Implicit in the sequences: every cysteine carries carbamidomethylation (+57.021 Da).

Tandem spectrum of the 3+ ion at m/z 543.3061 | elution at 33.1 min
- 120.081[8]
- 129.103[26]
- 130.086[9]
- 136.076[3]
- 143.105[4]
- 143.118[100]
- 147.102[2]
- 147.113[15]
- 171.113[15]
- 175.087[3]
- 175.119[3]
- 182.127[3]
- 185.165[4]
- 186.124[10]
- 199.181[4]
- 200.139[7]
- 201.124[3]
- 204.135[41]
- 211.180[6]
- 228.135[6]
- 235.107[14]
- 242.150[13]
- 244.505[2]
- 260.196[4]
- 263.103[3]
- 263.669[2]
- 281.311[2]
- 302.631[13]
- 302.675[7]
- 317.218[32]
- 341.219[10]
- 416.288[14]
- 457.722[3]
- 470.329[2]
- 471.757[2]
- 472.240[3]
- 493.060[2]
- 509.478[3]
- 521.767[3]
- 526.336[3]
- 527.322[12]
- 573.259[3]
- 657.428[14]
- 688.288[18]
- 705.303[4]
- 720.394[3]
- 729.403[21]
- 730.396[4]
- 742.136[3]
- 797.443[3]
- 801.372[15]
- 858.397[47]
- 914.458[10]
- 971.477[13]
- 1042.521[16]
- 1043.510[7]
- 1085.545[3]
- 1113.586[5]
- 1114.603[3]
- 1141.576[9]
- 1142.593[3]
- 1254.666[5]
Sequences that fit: {"GLGTREEDIIQVIGK": "confident"}
Formula: C70H122N20O24; Mass error: +1.5 ppm; Intensity explained: 65%; Bond coverage: 8 of 14; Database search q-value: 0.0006; From protein: Annexin (EmuJ_000041300, A0A087VX61); Protein's organism: Echinococcus multilocularis; Neutral mass: 1626.896 Da; Residues whose order the peaks leave open: G1-L2, T4-D8, I10-Q11
Fragment annotation: 129.10: y1-H2O, 130.09: y1-NH3, 143.12: a2, 147.11: y1, 171.11: b2, 186.12: y2-H2O, 200.14: a3, 204.14: y2, 228.14: b3, 242.15: internal IQ, 317.22: y3, 341.22: internal IQV, 416.29: y4, 527.32: y5-NH3, 657.43: y6, 720.39: y13-H2O++, 729.40: y13++, 858.40: b8, 971.48: b9

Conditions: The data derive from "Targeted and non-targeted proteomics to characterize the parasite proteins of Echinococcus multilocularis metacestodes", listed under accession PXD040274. Sample from Echinococcus multilocularis. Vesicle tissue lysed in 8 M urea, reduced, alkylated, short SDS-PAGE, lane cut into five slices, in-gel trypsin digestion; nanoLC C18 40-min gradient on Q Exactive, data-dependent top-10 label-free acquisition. The sample: material: metacestode vesicle tissue; method: nanoLC C18, Q Exactive, data-dependent label-free. Proteolysis: trypsin. Peptide fragmentation: HCD.